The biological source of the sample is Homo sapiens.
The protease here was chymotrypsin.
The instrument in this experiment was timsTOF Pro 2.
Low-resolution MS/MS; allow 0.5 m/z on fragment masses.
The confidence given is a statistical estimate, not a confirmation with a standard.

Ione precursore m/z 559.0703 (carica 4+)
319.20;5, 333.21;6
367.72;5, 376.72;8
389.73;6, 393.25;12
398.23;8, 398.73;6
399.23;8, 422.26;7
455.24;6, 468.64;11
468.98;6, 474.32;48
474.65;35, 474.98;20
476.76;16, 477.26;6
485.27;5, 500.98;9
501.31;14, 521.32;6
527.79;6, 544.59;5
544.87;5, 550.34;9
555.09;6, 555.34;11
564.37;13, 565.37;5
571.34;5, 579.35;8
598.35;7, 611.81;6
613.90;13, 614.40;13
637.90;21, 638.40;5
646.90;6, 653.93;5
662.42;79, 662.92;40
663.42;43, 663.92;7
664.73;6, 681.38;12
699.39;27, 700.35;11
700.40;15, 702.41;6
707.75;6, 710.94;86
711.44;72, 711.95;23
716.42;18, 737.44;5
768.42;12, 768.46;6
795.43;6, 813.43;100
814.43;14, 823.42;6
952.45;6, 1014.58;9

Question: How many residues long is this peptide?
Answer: Residue count: 19.

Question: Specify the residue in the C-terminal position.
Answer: Lysine [K].

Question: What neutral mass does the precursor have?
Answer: (m/z − 1.00728) × 4 = 2232.252 Da.

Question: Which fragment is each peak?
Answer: y8 (1014.58), y9^2 +I (564.37), y9^3 (376.72), y10^2 +V (613.90), y11^2 +P (662.42), y12^2 +P (710.94), y12^3 (474.32), y13^2 +N (768.42), b3 +LQR (398.23), b5 +EA (598.35), b6 +T (699.39), b7 +N (813.43), b6-H2O (681.38), b7-H2O (795.43), b6+i (700.35), b7+i (814.43)

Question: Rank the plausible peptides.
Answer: LQREATNPPVIQEEKPKKK
Confidence: 99%
Could also be: none in contention